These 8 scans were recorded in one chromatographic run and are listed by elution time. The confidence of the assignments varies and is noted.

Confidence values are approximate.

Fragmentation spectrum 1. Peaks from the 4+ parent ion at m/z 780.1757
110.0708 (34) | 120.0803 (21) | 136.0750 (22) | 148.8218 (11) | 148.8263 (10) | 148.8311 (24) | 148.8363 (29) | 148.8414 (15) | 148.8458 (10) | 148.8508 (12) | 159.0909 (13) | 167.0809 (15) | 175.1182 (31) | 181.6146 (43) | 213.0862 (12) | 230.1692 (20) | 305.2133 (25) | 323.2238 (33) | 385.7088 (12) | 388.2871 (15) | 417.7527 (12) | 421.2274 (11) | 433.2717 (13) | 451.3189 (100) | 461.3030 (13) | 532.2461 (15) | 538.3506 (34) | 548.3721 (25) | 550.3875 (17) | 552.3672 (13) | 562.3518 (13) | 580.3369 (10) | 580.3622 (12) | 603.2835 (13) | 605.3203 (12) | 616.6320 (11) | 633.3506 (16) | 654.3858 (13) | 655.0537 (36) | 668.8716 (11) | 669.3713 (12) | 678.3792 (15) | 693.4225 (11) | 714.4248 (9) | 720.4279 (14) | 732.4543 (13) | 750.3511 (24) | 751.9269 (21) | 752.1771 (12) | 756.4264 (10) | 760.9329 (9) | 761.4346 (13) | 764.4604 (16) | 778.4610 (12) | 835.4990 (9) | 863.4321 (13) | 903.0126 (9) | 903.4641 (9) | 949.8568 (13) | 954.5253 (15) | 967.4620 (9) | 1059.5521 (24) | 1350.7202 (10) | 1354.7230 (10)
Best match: (+304.21)-GVTIPYRPK(+304.21)PSSS(+79.97)PVIFAGGQDR
Reliability: 40%
Also possible: (+304.21)-GVTIPY(+79.97)RPK(+304.21)PSSSPVIFAGGQDR, 30%; (+304.21)-GVTIPYRPK(+304.21)PSS(+79.97)SPVIFAGGQDR, 10%; (+304.21)-GVTIPYRPK(+304.21)PS(+79.97)SSPVIFAGGQDR, 10%
Taxon: Homo sapiens | Observed mass: 3116.674 Da
Annotated peaks for the first candidate: 175.1182 y1; 532.2461 y5; 603.2835 y6; 750.3511 y7; 863.4321 y8; 1059.5521 y10; 461.3030 b2; 562.3518 b3; 120.0803 imm F; 136.0750 imm Y; 305.2133 intact tag

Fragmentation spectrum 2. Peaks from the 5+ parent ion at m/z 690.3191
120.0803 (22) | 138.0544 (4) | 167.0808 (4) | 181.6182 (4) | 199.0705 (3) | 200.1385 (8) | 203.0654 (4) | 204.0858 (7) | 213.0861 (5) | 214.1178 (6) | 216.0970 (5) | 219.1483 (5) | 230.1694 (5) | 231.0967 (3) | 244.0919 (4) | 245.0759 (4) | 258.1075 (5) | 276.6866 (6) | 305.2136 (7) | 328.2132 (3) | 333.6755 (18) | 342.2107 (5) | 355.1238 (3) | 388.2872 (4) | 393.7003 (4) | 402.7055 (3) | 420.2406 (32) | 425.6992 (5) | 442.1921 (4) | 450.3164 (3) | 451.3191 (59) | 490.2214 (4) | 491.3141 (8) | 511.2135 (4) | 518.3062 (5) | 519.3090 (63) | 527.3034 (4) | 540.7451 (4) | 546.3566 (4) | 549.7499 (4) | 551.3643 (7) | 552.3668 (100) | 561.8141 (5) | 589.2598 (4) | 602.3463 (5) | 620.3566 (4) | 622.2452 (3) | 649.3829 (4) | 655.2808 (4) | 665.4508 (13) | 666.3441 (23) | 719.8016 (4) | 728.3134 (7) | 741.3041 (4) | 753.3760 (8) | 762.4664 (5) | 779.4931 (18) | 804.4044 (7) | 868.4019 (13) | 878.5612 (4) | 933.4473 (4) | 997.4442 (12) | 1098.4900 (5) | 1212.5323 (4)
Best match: (+304.21)-DVM(+15.99)SDETNNEETES(+79.97)PSQEFVNITK(+304.21)
Reliability: 75%
Also possible: (+304.21)-DVM(+15.99)SDETNNEETESPS(+79.97)QEFVNITK(+304.21), 15%; (+304.21)-DVM(+15.99)SDETNNEET(+79.97)ESPSQEFVNITK(+304.21), 10%
Taxon: Homo sapiens | Observed mass: 3446.559 Da
Annotated peaks for the first candidate: 451.3191 y1; 552.3668 y2; 276.6866 y2^2+; 665.4508 y3; 779.4931 y4; 878.5612 y5; 420.2406 b1; 519.3090 b2; 666.3441 b3; 753.3760 b4; 868.4019 b5; 997.4442 b6; 1098.4900 b7; 1212.5323 b8; 762.4664 y4-NH3; 602.3463 b3-CH4SO; 804.4044 b5-CH4SO; 933.4473 b6-CH4SO; 491.3141 a2; 203.0654 SD internal; 213.0861 ET-H2O internal; 214.1178 VN internal; 216.0970 TN internal; 231.0967 ET internal; 244.0919 NE internal; 245.0759 DE internal; 258.1075 QE internal; 442.1921 PSQE internal; 589.2598 PSQEF internal; 120.0803 imm F; 305.2136 intact tag

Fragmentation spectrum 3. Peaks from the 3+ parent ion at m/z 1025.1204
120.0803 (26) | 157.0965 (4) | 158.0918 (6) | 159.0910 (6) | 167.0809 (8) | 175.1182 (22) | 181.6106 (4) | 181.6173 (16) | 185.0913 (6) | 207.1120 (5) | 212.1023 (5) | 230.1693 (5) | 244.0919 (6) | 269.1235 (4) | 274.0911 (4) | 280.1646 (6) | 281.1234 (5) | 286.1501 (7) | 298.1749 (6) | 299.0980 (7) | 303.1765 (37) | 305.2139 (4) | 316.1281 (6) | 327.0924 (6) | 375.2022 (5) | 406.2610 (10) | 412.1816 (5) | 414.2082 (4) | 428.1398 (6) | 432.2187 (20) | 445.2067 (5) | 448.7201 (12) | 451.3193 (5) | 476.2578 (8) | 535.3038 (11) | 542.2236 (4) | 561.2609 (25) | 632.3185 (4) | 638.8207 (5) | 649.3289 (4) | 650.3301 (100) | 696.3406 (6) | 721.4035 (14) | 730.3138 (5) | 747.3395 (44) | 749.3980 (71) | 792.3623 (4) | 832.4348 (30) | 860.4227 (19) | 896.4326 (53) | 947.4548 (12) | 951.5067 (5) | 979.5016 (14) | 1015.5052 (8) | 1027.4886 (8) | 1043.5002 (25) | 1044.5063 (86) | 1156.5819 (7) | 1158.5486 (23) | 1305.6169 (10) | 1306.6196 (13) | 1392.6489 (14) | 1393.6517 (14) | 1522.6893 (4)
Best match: (+304.21)-TEDVM(+15.99)FIS(+79.97)DNESFNPSLWEEQR
Reliability: 98%
Elemental formula: C124[13C]7H195N30[15N]2O49PS | Bond coverage: 18 of 21 | Taxon: Homo sapiens | Observed mass: 3072.339 Da | Order taken from the database: S8-E11
Annotated peaks: 175.1182 y1; 303.1765 y2; 432.2187 y3; 561.2609 y4; 747.3395 y5; 860.4227 y6; 947.4548 y7; 1044.5063 y8; 1158.5486 y9; 1305.6169 y10; 1392.6489 y11; 406.2610 b1; 535.3038 b2; 650.3301 b3; 749.3980 b4; 896.4326 b5; 1043.5002 b6; 1156.5819 b7; 158.0918 y1-NH3; 286.1501 y2-NH3; 414.2082 y3-H2O; 730.3138 y5-NH3; 1027.4886 y8-NH3; 632.3185 b3-H2O; 832.4348 b5-CH4SO; 979.5016 b6-CH4SO; 721.4035 a4; 1015.5052 a6; 157.0965 PS-CO internal; 167.0809 PS-H2O internal; 185.0913 PS internal; 212.1023 NP internal; 244.0919 NE internal; 280.1646 PSL-H2O internal; 298.1749 PSL internal; 316.1281 WE internal; 120.0803 imm F; 159.0910 imm W; 305.2139 intact tag; 1306.6196 y10 13C; 1393.6517 y11 13C

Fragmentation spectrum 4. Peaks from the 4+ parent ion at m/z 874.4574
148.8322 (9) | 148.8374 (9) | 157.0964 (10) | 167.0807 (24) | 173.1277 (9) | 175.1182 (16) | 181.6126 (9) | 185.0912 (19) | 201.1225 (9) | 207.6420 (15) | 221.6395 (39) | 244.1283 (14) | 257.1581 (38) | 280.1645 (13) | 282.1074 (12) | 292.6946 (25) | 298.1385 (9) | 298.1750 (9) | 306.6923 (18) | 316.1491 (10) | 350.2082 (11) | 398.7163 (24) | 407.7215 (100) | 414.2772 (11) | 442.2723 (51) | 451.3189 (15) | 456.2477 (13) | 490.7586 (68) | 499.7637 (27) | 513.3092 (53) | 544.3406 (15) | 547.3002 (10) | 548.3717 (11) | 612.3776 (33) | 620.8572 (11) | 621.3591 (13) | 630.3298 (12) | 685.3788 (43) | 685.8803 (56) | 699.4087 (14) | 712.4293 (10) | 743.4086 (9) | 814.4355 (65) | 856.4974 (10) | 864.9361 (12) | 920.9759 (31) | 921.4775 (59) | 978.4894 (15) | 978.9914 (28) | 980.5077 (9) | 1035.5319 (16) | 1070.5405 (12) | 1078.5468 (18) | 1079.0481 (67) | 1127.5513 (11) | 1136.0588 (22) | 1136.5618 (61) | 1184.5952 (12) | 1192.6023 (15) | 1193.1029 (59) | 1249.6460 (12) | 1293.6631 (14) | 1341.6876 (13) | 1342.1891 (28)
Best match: (+304.21)-HAVSDPSILDSLDLNEDEREVLINNINR
Reliability: 99%
Elemental formula: C142[13C]7H245N41[15N]2O53 | Bond coverage: 18 of 27 | Taxon: Homo sapiens | Observed mass: 3493.800 Da | Order taken from the database: S11-L12, L14-D17, R19-V21, N24-N27
Annotated peaks: 175.1182 y1; 630.3298 y5; 743.4086 y6; 856.4974 y7; 620.8572 y10^2+; 685.3788 y11^2+; 920.9759 y15^2+; 978.4894 y16^2+; 1078.5468 y18^2+; 1136.0588 y19^2+; 1192.6023 y20^2+; 442.2723 b1; 221.6395 b1^2+; 513.3092 b2; 257.1581 b2^2+; 612.3776 b3; 306.6923 b3^2+; 699.4087 b4; 350.2082 b4^2+; 814.4355 b5; 407.7215 b5^2+; 456.2477 b6^2+; 499.7637 b7^2+; 1127.5513 y19-NH3^2+; 398.7163 b5-H2O^2+; 980.5077 b7-H2O; 490.7586 b7-H2O^2+; 547.3002 b8-H2O^2+; 414.2772 a1; 157.0964 PS-CO internal; 167.0807 PS-H2O internal; 173.1277 SI-CO internal; 185.0912 PS internal; 201.1225 SI internal; 280.1645 PSI-H2O internal; 298.1385 LDS-H2O internal; 298.1750 PSI internal; 316.1491 LDS internal; 621.3591 y10^2+ 13C; 685.8803 y11^2+ 13C; 921.4775 y15^2+ 13C; 978.9914 y16^2+ 13C

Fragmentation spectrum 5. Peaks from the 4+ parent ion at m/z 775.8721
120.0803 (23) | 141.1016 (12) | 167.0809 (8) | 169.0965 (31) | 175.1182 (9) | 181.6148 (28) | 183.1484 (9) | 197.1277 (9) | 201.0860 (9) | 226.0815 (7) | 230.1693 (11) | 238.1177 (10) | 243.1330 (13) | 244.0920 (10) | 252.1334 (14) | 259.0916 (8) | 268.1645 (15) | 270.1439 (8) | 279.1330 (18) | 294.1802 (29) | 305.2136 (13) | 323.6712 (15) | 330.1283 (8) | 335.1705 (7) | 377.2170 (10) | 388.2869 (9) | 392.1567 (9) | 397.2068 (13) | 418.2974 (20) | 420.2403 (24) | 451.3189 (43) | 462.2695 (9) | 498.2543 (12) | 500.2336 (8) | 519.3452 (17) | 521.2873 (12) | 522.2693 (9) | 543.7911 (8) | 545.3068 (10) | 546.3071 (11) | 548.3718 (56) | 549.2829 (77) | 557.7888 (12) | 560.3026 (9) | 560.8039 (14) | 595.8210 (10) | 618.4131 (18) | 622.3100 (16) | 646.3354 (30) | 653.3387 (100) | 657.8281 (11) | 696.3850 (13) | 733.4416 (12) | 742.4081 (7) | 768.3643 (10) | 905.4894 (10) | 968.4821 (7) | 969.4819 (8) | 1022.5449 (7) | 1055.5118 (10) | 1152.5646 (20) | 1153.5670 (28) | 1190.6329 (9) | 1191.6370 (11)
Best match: (+304.21)-DEPPPLS(+79.97)PAPLT(+79.97)PATPSSLDPFFSR
Reliability: 50%
Also possible: (+304.21)-DEPPPLS(+79.97)PAPLTPAT(+79.97)PSSLDPFFSR, 40%
Taxon: Homo sapiens | Observed mass: 3099.459 Da
Annotated peaks for the first candidate: 175.1182 y1; 653.3387 y5; 768.3643 y6; 968.4821 y8; 1055.5118 y9; 1152.5646 y10; 420.2403 b1; 549.2829 b2; 646.3354 b3; 1022.5449 b7-H3PO4; 1190.6329 b9-H3PO4; 521.2873 a2; 252.1334 PAT-H2O internal; 270.1439 PAT internal; 392.1567 PLT(+79.97) internal; 500.2336 PSSLD internal; 120.0803 imm F; 305.2136 intact tag; 969.4819 y8 13C; 1153.5670 y10 13C; 1191.6370 b9-H3PO4 13C

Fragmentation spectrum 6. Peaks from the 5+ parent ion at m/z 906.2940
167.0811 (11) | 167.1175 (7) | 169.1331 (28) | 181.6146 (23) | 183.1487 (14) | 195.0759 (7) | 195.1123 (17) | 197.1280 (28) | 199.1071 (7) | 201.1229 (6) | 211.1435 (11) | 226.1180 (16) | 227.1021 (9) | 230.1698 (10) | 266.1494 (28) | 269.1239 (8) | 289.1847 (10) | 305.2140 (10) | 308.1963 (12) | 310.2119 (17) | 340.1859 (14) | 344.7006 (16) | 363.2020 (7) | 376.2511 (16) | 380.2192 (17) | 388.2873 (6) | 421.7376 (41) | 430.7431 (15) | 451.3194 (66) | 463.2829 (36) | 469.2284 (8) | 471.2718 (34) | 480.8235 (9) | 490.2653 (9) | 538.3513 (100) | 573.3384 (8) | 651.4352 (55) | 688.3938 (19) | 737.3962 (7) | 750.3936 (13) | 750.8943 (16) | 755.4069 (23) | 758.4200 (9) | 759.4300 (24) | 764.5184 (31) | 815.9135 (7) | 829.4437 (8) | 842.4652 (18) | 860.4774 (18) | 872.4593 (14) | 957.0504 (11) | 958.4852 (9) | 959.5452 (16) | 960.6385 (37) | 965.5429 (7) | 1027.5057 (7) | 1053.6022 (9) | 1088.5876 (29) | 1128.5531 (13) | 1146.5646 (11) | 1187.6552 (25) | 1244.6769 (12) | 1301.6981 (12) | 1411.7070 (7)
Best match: (+304.21)-ASPQATVEVGGPGNLS(+79.97)PPLPPAPPPPTPLEESTPVLLSK(+304.21)
Reliability: 70%
Also possible: (+304.21)-ASPQATVEVGGPGNLSPPLPPAPPPPT(+79.97)PLEESTPVLLSK(+304.21), 5%; (+304.21)-ASPQATVEVGGPGNLSPPLPPAPPPPTPLEEST(+79.97)PVLLSK(+304.21), 5%; something unlisted, 20%
Taxon: Homo sapiens | Observed mass: 4526.434 Da
Annotated peaks for the first candidate: 451.3194 y1; 538.3513 y2; 651.4352 y3; 764.5184 y4; 960.6385 y6; 480.8235 y6^2+; 1053.6022 y17^2+; 376.2511 b1; 463.2829 b2; 688.3938 b4; 759.4300 b5; 860.4774 b6; 959.5452 b7; 1088.5876 b8; 1187.6552 b9; 1244.6769 b10; 1301.6981 b11; 842.4652 b6-H2O; 167.1175 PP-CO internal; 169.1331 PV-CO internal; 183.1487 PL-CO internal; 195.1123 PP internal; 197.1280 PV internal; 199.1071 PT internal; 201.1229 TV internal; 211.1435 PL internal; 226.1180 PQ internal; 266.1494 PPA internal; 269.1239 PGN internal; 308.1963 PPL internal; 310.2119 PVL internal; 340.1859 PLE internal; 363.2020 PPAP internal; 469.2284 PLEE internal; 490.2653 PPPPT internal; 573.3384 PPLPPA internal; 305.2140 intact tag

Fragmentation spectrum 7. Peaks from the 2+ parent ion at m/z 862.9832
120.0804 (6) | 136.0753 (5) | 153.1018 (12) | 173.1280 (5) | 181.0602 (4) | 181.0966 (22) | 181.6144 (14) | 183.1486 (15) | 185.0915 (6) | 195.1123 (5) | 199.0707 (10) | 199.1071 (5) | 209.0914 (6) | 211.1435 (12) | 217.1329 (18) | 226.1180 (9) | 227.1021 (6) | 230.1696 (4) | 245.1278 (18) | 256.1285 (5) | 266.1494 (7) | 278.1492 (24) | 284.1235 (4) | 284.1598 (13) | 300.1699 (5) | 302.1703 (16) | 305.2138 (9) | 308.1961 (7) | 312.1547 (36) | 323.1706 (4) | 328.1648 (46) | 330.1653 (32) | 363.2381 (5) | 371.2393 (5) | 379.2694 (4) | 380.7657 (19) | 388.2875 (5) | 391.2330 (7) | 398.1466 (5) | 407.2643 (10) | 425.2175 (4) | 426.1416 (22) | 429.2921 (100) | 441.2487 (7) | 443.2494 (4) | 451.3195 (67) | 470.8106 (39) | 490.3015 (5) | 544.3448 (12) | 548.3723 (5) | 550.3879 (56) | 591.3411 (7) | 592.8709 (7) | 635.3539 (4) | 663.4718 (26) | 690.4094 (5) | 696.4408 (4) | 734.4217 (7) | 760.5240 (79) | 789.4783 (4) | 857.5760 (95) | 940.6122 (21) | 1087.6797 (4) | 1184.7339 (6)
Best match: (+42.01)-SSILPFT(+79.97)PPIVK(+304.21)
Reliability: 99%
Elemental formula: C73[13C]7H131N14[15N]2O23P | Bond coverage: 7 of 11 | Taxon: Homo sapiens | Observed mass: 1723.952 Da | Order taken from the database: S1-I3, P5-T7
Annotated peaks: 451.3195 y1; 550.3879 y2; 663.4718 y3; 760.5240 y4; 857.5760 y5; 330.1653 b3; 443.2494 b4; 940.6122 y6-H3PO4; 470.8106 y6-H3PO4^2+; 1087.6797 y7-H3PO4; 544.3448 y7-H3PO4^2+; 1184.7339 y8-H3PO4; 592.8709 y8-H3PO4^2+; 199.0707 b2-H2O; 312.1547 b3-H2O; 302.1703 a3; 183.1486 LP-CO internal; 195.1123 PP internal; 211.1435 LP internal; 217.1329 PF-CO internal; 245.1278 PF internal; 308.1961 PPI internal; 407.2643 PPIV internal; 426.1416 PFT(+79.97) internal; 120.0804 imm F; 305.2138 intact tag

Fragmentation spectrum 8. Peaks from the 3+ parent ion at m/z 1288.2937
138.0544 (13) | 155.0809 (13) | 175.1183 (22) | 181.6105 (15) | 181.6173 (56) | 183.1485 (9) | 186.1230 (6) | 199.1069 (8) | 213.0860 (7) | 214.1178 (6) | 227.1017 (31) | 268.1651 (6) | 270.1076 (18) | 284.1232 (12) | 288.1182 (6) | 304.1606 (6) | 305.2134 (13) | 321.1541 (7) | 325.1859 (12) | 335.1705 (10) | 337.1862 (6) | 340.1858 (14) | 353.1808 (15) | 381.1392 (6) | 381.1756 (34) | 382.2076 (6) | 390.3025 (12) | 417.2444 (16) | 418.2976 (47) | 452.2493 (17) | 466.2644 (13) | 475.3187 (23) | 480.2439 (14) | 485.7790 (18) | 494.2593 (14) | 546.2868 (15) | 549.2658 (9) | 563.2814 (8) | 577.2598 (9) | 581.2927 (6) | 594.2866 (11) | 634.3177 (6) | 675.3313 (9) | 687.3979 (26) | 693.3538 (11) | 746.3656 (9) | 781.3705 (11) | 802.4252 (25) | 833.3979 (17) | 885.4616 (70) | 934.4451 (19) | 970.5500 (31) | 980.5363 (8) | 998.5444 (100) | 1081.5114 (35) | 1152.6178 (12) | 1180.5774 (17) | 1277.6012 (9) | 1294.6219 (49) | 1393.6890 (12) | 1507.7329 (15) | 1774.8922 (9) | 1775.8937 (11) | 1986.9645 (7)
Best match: (+304.21)-LGPDDT(+79.97)LPGPELSAEPDGPLNVNVFTSAEELER
Reliability: 98%
Elemental formula: C159[13C]7H262N39[15N]2O62P | Bond coverage: 19 of 32 | Taxon: Homo sapiens | Observed mass: 3861.859 Da | Order taken from the database: P3-D4, T6-E15, P16-D17, G18-L20
Annotated peaks: 175.1183 y1; 304.1606 y2; 417.2444 y3; 546.2868 y4; 675.3313 y5; 746.3656 y6; 833.3979 y7; 934.4451 y8; 1081.5114 y9; 1180.5774 y10; 1294.6219 y11; 1393.6890 y12; 1507.7329 y13; 1774.8922 y16; 1986.9645 y18; 418.2976 b1; 475.3187 b2; 687.3979 b4; 802.4252 b5; 1277.6012 y11-NH3; 885.4616 b6-H3PO4; 998.5444 b7-H3PO4; 1152.6178 b9-H3PO4; 390.3025 a1; 155.0809 GP internal; 186.1230 NV-CO internal; 199.1069 PE-CO internal; 213.0860 PD internal; 214.1178 NV internal; 227.1017 PE internal; 268.1651 LPG internal; 270.1076 GPD internal; 284.1232 GPE internal; 288.1182 SAE internal; 325.1859 PLN internal; 340.1858 PEL internal; 381.1756 PGPE internal; 382.2076 GPLN internal; 480.2439 PDGPL internal; 494.2593 PGPEL internal; 581.2927 PGPELS internal; 594.2866 PDGPLN internal; 305.2134 intact tag; 1775.8937 y16 13C

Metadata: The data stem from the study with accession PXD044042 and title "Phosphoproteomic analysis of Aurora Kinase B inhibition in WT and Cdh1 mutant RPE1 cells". The sample material stems from Homo sapiens. The sample: strain: RPE1; material: cells; tmt mix: wild type and Cdh1 mutant, barasertib and untreated. Cleavage enzyme: trypsin. Precursors were fragmented using HCD; instrument: Orbitrap Eclipse.